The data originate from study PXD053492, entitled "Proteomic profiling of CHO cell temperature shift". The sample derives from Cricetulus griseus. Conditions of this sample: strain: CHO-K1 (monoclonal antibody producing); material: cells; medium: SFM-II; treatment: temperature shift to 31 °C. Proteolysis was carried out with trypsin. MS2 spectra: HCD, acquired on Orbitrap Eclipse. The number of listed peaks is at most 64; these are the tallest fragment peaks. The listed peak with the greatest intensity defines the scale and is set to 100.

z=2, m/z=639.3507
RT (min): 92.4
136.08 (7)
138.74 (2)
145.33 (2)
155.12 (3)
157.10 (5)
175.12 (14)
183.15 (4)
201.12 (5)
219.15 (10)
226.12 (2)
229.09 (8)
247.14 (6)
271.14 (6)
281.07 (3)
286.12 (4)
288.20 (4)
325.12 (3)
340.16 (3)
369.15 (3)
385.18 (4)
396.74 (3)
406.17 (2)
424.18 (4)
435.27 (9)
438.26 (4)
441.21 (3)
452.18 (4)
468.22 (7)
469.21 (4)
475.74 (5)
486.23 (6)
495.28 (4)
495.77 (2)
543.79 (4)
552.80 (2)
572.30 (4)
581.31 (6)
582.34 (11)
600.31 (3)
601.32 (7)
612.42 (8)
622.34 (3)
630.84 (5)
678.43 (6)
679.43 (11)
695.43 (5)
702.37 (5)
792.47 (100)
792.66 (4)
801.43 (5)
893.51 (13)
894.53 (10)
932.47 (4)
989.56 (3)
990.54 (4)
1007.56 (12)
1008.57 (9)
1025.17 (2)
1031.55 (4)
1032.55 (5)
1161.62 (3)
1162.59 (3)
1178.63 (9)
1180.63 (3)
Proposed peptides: {"VGNNTPIFFIR": 0.99}
Molecular formula: C60H92N16O15
Precursor error: -4.7 ppm
Explained intensity: 59%
Bond coverage: 10 of 10
Observed mass: 1276.687 Da
Peptide ends: one end was not made by the enzyme
Residues the ladder does not order: none
Labelled peaks: 175.12 -> y(1); 288.20 -> y(2); 435.27 -> y(3); 582.34 -> y(4); 695.43 -> y(5); 792.47 -> y(6); 396.74 -> y(6) 2+; 893.51 -> y(7); 1007.56 -> y(8); 1178.63 -> y(10); 157.10 -> b(2); 271.14 -> b(3); 385.18 -> b(4); 486.23 -> b(5); 438.26 -> y(7)-H2O 2+; 989.56 -> y(8)-H2O; 990.54 -> y(8)-NH3; 495.28 -> y(8)-H2O 2+; 495.77 -> y(8)-NH3 2+; 552.80 -> y(9)-NH3 2+; 581.31 -> y(10)-NH3 2+; 468.22 -> b(5)-H2O; 469.21 -> b(5)-NH3; 630.84 -> precursor-NH3 2+; 229.09 -> int NN; 286.12 -> int GNN